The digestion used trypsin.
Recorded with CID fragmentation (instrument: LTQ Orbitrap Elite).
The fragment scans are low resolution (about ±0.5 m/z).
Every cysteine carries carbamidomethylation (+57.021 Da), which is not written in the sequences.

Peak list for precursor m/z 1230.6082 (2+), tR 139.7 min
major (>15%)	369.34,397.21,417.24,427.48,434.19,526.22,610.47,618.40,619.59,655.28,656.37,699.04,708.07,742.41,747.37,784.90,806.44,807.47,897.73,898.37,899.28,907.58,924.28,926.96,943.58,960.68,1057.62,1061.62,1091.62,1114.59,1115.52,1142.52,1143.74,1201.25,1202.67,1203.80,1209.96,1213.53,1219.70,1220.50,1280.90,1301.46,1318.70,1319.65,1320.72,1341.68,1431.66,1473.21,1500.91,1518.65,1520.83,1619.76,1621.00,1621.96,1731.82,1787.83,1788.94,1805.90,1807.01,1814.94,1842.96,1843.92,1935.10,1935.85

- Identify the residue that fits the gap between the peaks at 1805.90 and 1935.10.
  The step is 129.20; glutamate (E) has residue mass 129.04 and matches it.

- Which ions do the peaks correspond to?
  434.19 y4
618.40 y6 +AI
747.37 y7 +E
960.68 y10 +GGV
1091.62 y11 +M
1219.70 y12 +Q
610.47 y12++
1318.70 y13 +V
1431.66 y14 +L
1518.65 y15 +S
1619.76 y16 +T
1805.90 y18 +SV
1935.10 y19 +E
397.21 b3 +[Gln->pyro-Glu]-QRE
526.22 b4 +E
655.28 b5 +E
742.41 b6 +S
1142.52 b10
1500.91 b13 +VQM
1842.96 b17
943.58 y10-NH3
924.28 b8-H2O
369.34 a3
1114.59 a10
1341.68 a12
1814.94 a17
619.59 y6 iso1
656.37 b5 iso1
1319.65 y13 iso1
1807.01 y18 iso1
1843.92 b17 iso1

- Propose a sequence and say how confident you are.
  [Gln->pyro-Glu]-QREEESVTSLVQMGGVEAIGMAR, probability 0.99

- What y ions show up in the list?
  y4, y6, y7, y10, y11, y12, y13, y14, y15, y16, y18 and y19.